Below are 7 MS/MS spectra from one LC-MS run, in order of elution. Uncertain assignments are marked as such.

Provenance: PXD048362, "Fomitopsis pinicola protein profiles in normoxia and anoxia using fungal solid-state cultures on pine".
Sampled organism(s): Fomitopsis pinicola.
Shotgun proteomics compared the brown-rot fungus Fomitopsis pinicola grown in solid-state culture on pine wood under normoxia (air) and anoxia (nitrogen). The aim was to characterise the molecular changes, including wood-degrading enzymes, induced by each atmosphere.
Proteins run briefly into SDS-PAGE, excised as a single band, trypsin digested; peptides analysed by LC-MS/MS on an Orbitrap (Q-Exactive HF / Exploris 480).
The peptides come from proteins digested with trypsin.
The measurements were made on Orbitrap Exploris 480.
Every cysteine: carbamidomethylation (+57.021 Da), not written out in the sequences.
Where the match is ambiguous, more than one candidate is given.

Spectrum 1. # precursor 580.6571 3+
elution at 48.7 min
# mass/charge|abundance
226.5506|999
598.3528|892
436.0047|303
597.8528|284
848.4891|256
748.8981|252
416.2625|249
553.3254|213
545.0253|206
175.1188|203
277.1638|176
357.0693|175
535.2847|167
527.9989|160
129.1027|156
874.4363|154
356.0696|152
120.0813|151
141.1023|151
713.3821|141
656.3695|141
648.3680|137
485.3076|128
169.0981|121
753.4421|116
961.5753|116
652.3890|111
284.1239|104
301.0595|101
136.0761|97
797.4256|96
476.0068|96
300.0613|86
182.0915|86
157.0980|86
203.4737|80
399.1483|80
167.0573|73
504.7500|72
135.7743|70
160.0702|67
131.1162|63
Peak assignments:
175.1188,y1 +R
416.2625,y4 +GLA
553.3254,y5 +H
277.1638,y5^2+
652.3890,y6 +V
753.4421,y7 +T
874.4363,b7
136.0761,immonium Y
Best candidate: DTQRPYLLTVHGLAR
Est. probability: 90%
Modified residues: none
Precursor mass error: +0.9 ppm
Bonds covered: 6 of 14
Neutral mass: 1738.949 Da

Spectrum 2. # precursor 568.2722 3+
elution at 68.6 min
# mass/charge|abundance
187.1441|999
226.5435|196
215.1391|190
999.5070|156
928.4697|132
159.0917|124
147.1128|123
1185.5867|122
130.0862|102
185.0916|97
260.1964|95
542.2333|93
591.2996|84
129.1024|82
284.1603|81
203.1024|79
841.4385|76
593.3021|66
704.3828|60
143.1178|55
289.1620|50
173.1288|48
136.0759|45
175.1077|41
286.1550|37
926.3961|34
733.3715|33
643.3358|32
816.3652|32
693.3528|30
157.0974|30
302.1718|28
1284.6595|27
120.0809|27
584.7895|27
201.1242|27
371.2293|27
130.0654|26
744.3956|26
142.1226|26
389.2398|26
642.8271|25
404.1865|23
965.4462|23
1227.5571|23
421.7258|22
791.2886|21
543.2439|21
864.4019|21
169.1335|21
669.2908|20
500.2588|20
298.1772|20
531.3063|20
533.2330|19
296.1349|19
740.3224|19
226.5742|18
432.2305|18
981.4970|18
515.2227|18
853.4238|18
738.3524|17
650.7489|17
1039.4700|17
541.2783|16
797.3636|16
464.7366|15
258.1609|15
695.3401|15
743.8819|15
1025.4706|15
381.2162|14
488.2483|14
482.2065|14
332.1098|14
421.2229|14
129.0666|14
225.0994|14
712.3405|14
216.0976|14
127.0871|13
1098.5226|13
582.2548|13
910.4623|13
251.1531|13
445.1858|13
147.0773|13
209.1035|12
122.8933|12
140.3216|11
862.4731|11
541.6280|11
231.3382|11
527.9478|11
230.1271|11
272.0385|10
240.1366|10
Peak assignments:
432.2305,y3 +WAR
531.3063,y4 +V
733.3715,y6 +SD
864.4019,y7 +M
965.4462,y8 +T
209.1035,b2 +HA
542.2333,b5 +EGF
738.3524,b7 +PV
1039.4700,b10-H2O
120.0809,immonium F
159.0917,immonium W
Best candidate: HAEGFPVTMSDVWAR
Est. probability: 90%
Modified residues: none
Precursor mass error: +0.8 ppm
Bonds covered: 7 of 14
Neutral mass: 1701.795 Da
Likely interfering peptide: TLTTVWASHLSDELK/3 at m/z 567.63, with y1 147.1128, b2 215.1391, y2 260.1964, y3 389.2398, y5 591.2996, y6 704.3828, y7 841.4385, y8 928.4697, y9 999.5070, y10 1185.5867, y11 1284.6595

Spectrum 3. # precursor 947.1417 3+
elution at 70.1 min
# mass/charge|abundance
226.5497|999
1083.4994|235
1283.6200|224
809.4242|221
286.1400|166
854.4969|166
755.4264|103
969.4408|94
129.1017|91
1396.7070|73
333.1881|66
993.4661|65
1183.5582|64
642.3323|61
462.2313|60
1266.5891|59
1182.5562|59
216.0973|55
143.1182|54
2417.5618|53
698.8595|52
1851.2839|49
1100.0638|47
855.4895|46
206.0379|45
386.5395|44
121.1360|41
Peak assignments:
333.1881,y3 +GTR
462.2313,y4 +E
809.4242,y7 +PLH
969.4408,y8 +C
1083.4994,y9 +N
1182.5562,y10 +V
1283.6200,y11 +T
1396.7070,y12 +I
698.8595,y12^2+
993.4661,y17^2+
286.1400,b3 +VAD
755.4264,b7
854.4969,b8 +V
1266.5891,y11-NH3
143.1182,a2
216.0973,int. SQ
1183.5582,y10 isotope
Best candidate: VADLKDLVSQCDVITVNCPLHEGTR
Est. probability: 90%
Modified residues: only the fixed ones
Precursor mass error: +1.0 ppm
Bonds covered: 11 of 24
Neutral mass: 2838.403 Da

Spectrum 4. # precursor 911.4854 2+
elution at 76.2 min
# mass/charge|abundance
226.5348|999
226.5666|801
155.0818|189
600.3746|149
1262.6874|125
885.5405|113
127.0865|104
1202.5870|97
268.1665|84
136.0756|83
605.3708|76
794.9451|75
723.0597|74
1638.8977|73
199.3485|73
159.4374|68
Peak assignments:
600.3746,y6
885.5405,y9 +AIT
1262.6874,y12 +YDV
155.0818,b2 +GP
268.1665,b3 +L
127.0865,a2
136.0756,immonium Y
Best candidate: GPLYEYDVAITPATAIK
Est. probability: 90%
Modified residues: none
Precursor mass error: +0.1 ppm
Bonds covered: 5 of 16
Neutral mass: 1820.956 Da

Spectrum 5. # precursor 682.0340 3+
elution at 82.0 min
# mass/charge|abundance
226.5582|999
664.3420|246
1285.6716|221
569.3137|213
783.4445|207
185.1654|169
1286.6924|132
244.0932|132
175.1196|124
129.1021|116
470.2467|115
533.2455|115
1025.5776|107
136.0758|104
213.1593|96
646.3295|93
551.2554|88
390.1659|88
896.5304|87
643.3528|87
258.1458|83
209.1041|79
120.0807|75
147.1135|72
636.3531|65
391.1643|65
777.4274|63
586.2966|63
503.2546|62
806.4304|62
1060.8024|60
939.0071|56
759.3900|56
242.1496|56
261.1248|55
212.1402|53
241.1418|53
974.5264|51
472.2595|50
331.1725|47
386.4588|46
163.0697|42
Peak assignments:
175.1196,y1 +R
470.2467,y4 +SAH
569.3137,y5 +V
783.4445,y7 +TI
896.5304,y8 +L
1025.5776,y9 +E
1285.6716,y11 +PY
643.3528,y11^2+
213.1593,b2 +VL
759.3900,b7
586.2966,b5-NH3
185.1654,a2
258.1458,int. VSA
390.1659,int. PYE
120.0807,immonium F
136.0758,immonium Y
Best candidate: VLDQFGVPYELTIVSAHR
Est. probability: 90%
Modified residues: none
Precursor mass error: +0.6 ppm
Bonds covered: 8 of 17
Neutral mass: 2043.080 Da

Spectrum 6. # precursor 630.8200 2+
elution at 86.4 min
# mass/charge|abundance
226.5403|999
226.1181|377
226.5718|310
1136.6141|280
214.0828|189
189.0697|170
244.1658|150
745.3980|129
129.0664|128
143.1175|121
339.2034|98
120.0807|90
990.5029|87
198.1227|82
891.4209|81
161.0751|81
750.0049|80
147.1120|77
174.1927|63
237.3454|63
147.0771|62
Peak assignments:
147.1120,y1 +K
244.1658,y2 +P
745.3980,y7
189.0697,b2 +GM
161.0751,a2
Best candidate: GMLDVVAEMAPK
Est. probability: 90%
Modified residues: none
Precursor mass error: +0.1 ppm
Bonds covered: 4 of 11
Neutral mass: 1259.625 Da

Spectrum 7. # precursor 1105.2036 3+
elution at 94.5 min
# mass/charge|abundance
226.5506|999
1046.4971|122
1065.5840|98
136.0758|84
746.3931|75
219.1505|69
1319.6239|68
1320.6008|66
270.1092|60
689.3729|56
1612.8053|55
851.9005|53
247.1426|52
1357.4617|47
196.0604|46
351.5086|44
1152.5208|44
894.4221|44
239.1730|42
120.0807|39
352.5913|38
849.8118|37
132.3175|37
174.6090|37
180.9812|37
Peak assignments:
689.3729,y6
746.3931,y7 +G
1046.4971,y10 +DNA
1319.6239,y12 +CI
247.1426,b2 +VF
1065.5840,b10
1612.8053,b15
219.1505,a2
270.1092,int. PDG
120.0807,immonium F
136.0758,immonium Y
Best candidate: VFVDPLSHGLPEGTYPDGLCIDNAGGIWSAR
Est. probability: 60%
Neutral mass: 3312.589 Da